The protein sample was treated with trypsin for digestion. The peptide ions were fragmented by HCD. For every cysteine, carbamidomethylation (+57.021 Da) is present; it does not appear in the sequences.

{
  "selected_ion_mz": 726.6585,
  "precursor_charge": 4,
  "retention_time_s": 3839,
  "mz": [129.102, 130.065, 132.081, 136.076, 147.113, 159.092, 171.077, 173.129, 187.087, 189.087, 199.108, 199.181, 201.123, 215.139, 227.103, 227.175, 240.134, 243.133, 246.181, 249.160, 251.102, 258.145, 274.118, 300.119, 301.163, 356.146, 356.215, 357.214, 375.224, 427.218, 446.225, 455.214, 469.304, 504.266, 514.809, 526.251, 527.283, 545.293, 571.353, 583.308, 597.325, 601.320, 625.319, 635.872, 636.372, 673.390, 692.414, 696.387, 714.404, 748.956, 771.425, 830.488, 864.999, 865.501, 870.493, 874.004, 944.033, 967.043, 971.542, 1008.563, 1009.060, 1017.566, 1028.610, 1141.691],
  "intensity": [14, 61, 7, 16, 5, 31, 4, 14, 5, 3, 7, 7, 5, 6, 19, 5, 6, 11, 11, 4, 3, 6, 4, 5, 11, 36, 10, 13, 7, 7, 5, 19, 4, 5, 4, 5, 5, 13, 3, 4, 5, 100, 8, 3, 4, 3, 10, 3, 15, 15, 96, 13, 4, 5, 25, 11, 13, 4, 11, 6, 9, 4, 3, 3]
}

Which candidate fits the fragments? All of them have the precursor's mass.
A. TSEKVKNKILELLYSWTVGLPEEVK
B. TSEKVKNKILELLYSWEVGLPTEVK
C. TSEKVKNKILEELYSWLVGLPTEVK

Select A (TSEKVKNKILELLYSWTVGLPEEVK). Matched ions (b and y): 25 for A, 18 for B and 13 for C.

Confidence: 0.99
Interpreted peaks:
- 129.102: y1-H2O
- 136.076: immonium Y
- 147.113: y1
- 159.092: immonium W
- 171.077: b2-H2O
- 173.129: internal TV-CO
- 189.087: b2
- 199.108: internal PE-CO
- 199.181: internal IL-CO
- 201.123: internal TV
- 215.139: internal LE-CO
- 227.103: internal PE
- 227.175: internal IL
- 240.134: internal EK-H2O
- 243.133: internal LE
- 246.181: y2
- 251.102: internal YS
- 258.145: internal EK
- 274.118: internal SW
- 300.119: b3-H2O
- 301.163: y5^2
- 356.146: internal PEE
- 356.215: internal ILE
- 357.214: y3-H2O
- 375.224: y3
- 446.225: b4
- 455.214: internal PEEV
- 469.304: internal ILEL
- 504.266: y4
- 514.809: b9^2
- 527.283: b5-H2O
- 545.293: b5
- 571.353: b10^2
- 583.308: y5-H2O
- 601.320: y5
- 635.872: b11^2
- 636.372: b11^2 iso1
- 673.390: b6
- 692.414: b12^2
- 696.387: y6-H2O
- 714.404: y6
- 748.956: b13^2
- 771.425: y7
- 830.488: b14^2
- 864.999: b15-H2O^2
- 865.501: b15-H2O^2 iso1
- 870.493: y8
- 874.004: b15^2
- 967.043: b16^2
- 971.542: y9
- 1008.563: b17-H2O^2
- 1009.060: b17-NH3^2
- 1017.566: b17^2
- 1028.610: b9
- 1141.691: b10